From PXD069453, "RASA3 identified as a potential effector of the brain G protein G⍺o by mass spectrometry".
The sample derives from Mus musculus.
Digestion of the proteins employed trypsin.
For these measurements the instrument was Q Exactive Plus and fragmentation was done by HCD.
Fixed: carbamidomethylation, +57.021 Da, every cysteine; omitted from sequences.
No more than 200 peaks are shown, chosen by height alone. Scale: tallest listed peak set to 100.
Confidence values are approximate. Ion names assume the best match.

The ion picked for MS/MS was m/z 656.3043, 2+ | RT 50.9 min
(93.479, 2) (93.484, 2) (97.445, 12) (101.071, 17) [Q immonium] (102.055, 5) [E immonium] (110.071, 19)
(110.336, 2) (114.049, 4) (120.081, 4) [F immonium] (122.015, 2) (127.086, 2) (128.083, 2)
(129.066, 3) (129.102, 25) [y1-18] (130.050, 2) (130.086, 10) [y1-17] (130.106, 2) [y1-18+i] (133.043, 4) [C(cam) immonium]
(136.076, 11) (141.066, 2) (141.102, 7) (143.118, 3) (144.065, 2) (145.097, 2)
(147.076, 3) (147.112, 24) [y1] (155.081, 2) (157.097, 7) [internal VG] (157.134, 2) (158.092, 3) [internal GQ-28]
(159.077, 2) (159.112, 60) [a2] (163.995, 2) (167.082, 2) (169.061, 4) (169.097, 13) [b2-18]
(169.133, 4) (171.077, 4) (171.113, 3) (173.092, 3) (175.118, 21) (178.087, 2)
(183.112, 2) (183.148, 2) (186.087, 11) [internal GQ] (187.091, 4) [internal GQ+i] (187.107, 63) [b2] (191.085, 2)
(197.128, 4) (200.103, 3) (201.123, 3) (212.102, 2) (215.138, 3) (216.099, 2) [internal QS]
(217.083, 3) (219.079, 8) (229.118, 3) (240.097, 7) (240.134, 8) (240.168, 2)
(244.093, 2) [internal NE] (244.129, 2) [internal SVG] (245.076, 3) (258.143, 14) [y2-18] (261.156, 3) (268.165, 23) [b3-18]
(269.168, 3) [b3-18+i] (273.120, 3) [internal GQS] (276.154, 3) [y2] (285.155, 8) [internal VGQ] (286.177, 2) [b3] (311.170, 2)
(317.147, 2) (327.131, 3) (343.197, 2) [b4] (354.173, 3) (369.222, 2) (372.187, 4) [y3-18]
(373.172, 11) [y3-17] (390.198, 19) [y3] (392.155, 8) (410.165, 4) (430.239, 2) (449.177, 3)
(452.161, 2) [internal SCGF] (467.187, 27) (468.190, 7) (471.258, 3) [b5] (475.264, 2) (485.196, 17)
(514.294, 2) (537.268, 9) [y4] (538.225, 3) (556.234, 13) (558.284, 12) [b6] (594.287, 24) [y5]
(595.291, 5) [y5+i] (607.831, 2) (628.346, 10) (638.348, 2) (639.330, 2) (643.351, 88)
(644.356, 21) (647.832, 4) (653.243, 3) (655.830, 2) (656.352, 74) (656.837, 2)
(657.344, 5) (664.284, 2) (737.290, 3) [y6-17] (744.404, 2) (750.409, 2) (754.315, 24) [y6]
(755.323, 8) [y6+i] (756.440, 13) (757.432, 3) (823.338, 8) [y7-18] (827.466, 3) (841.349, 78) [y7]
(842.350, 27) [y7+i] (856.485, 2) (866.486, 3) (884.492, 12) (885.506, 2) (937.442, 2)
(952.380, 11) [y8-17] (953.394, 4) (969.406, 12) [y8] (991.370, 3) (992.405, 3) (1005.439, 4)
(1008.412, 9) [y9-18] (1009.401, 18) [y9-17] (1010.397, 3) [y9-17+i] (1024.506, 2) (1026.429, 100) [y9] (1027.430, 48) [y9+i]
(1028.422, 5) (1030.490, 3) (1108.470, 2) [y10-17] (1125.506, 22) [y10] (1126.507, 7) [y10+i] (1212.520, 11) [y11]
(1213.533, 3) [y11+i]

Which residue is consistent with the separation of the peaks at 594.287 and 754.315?
For a gap of 160.028, the match is cysteine (C) with carbamidomethylation, with residue mass 160.031.

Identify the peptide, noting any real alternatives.
VSVGQSCGFNEK, 99%

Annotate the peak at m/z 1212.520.
The m/z 1212.520 peak is y11, meaning the last 11 residues (SVGQSCGFNEK), charge 1+.

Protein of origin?
Protein cordon-bleu (Cobl, Q5NBX1), residues 1063 to 1074.

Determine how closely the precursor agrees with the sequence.
By calculation the m/z is 656.3035, which means an error of +1.2 ppm.

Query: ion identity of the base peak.
The signal at m/z 1026.429 corresponds to y9, namely the last 9 residues (GQSCGFNEK), charge 1+.